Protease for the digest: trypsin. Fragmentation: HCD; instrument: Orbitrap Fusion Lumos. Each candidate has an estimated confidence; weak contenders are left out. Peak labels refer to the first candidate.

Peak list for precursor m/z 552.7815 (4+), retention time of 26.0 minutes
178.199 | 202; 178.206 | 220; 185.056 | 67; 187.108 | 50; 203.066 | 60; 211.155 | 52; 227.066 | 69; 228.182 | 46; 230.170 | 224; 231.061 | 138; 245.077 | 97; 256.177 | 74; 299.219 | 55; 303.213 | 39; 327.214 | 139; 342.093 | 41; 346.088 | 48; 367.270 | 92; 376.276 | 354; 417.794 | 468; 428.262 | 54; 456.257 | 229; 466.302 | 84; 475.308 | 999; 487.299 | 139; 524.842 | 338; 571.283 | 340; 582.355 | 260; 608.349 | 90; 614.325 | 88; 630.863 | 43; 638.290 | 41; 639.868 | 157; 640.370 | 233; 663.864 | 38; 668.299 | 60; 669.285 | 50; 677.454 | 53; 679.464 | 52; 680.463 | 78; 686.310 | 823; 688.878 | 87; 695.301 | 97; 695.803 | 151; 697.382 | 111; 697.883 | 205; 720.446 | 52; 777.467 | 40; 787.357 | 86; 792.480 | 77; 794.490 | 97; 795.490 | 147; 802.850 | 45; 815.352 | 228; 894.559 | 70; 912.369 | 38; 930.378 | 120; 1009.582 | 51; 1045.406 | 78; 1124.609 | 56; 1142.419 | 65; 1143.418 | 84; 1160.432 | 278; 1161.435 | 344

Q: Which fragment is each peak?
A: 203.066 = int. DD-CO, 227.066 = int. ED-H2O, 228.182 = a2, 230.170 = tag ion, 231.061 = int. DD, 245.077 = int. ED, 256.177 = b2, 299.219 = a3, 327.214 = b3, 346.088 = int. DDD, 367.270 = y2^2, 376.276 = y1, 417.794 = y3^2, 428.262 = a4, 456.257 = b4, 466.302 = y4-H2O^2, 475.308 = y4^2, 524.842 = y5^2, 571.283 = b5, 582.355 = y6^2, 630.863 = y7-H2O^2, 639.868 = y7^2, 640.370 = y7^2 M+1, 668.299 = b6-H2O, 669.285 = b6-NH3, 686.310 = b6, 697.382 = y8^2, 787.357 = a7, 815.352 = b7, 912.369 = b8-H2O, 930.378 = b8, 1045.406 = b9, 1142.419 = b10-H2O, 1143.418 = b10-H2O M+1, 1160.432 = b10, 1161.435 = b10 M+1

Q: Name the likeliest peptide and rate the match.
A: RVAEDDEDDDVDTK(+229.16)K(+229.16) - confident

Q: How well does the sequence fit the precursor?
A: Expected m/z 552.7813; deviation +0.4 ppm.